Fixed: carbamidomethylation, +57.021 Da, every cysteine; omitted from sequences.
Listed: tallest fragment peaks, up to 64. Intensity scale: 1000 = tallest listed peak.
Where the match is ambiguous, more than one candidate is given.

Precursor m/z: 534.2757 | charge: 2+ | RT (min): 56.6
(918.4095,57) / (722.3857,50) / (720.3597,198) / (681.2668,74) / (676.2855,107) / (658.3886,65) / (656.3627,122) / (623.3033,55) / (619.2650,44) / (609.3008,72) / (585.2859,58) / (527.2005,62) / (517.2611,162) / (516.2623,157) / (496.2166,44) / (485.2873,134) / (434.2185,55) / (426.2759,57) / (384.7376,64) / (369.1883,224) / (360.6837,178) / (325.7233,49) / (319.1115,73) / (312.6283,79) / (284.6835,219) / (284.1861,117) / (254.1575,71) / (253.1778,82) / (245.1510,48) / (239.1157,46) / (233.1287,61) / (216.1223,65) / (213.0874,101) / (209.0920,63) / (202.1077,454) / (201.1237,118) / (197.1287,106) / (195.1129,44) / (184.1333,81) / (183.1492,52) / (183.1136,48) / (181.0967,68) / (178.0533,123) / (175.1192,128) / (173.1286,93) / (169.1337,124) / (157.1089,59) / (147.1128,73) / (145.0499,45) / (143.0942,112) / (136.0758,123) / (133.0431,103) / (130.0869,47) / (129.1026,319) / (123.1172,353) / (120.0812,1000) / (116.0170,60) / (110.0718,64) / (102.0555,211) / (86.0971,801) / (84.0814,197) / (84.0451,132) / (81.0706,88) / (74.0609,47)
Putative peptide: ISFPLDM[Oxidation]TK
Est. probability: 0.99
Calculated monoisotopic mass: 1066.5369 Da
Error: -0.0 ppm
Bond coverage: 4 of 8
Source protein: Heat shock protein 70 (Hsp, D7FKB7)
Species: Ectocarpus siliculosus
Observed mass: 1066.537 Da
Ion assignments:
- 74.06: Imm-T
- 84.08: Imm-K-NH3
- 86.10: Imm-L/I
- 120.08: Imm-F
- 129.10: y_1-H2O
- 130.09: y_1-NH3
- 147.11: y_1
- 173.13: a_2
- 183.11: b_2-H2O
- 201.12: b_2
- 360.68: y_6^2+
- 434.22: y_7^2+
- 623.30: y_5
- 656.36: y_6-CH4SO
- 720.36: y_6

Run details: organism=Ectocarpus siliculosus. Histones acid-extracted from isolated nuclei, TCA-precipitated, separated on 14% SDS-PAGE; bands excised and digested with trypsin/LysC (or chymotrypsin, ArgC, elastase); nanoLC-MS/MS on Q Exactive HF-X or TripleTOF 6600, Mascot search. Recorded for this sample: strain: Ec32; material: histones from isolated nuclei; extract: acid-extracted histones, SDS-PAGE gel band, protease digest. Cleavage enzyme: trypsin. MS2 spectra: HCD, acquired on Q Exactive HF-X.